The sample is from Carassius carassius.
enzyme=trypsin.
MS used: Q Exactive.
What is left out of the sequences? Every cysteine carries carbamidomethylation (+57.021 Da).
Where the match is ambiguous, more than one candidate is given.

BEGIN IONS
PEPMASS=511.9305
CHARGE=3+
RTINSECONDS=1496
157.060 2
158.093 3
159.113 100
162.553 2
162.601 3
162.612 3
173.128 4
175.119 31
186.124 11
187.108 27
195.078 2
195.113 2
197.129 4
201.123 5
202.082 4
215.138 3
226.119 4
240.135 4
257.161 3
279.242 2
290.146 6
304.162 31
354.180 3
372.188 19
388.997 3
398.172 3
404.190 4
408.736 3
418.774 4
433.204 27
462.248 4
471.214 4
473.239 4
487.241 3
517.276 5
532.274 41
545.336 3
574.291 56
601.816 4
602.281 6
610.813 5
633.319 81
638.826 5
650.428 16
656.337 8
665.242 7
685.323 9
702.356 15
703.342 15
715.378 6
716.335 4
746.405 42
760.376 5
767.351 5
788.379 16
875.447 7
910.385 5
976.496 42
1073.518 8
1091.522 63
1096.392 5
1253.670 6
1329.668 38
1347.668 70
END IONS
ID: SVAGKDTELTVEER [99%]
Modified residues: none
Molecular formula: C63H108N18O26
Theoretical neutral mass: 1532.7682 Da
Bond coverage: 11 of 13
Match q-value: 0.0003
Labelled peaks: 158.093: y1-NH3, 159.113: a2, 173.128: internal-TV-CO, 175.119: y1, 186.124: internal-GK, 187.108: b2, 197.129: internal-LT-H2O, 201.123: internal-TV, 215.138: internal-LT, 240.135: b3-H2O, 257.161: internal-AGK, 304.162: y2, 372.188: internal-AGKD, 433.204: y3, 532.274: y4, 633.319: y5, 638.826: y11(2+), 746.405: y6, 788.379: b8, 875.447: y7, 976.496: y8, 1073.518: y9-H2O, 1091.522: y9, 1329.668: y12-H2O, 1347.668: y12